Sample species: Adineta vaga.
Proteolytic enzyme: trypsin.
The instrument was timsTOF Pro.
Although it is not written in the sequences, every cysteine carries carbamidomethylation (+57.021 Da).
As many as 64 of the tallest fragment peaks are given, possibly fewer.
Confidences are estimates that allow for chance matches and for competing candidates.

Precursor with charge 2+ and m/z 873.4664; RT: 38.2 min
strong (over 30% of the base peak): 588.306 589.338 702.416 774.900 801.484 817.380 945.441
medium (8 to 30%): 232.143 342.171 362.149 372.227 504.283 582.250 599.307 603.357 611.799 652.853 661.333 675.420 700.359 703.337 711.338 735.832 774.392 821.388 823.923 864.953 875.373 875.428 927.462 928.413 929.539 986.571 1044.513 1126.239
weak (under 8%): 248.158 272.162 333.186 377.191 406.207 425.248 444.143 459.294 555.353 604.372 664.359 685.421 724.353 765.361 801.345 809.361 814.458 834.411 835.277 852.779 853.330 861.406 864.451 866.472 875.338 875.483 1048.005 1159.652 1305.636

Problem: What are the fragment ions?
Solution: 588.306 y6+, 945.441 y10+, 817.380 y9+, 589.338 b5+, 702.416 b6+, 801.484 b7+, 1044.513 y11+, 864.953 parent-NH3++, 774.392 y15++, 823.923 y16++, 986.571 b9+, 703.337 y7+, 929.539 b8+, 232.143 y2+, 504.283 internal-KDFI, 928.413 y10-NH3+, 864.451 parent-H2O++, 333.186 y3+

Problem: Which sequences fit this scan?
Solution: VVKDFIVQGGDPTGTGR
Confidence in the match: 99%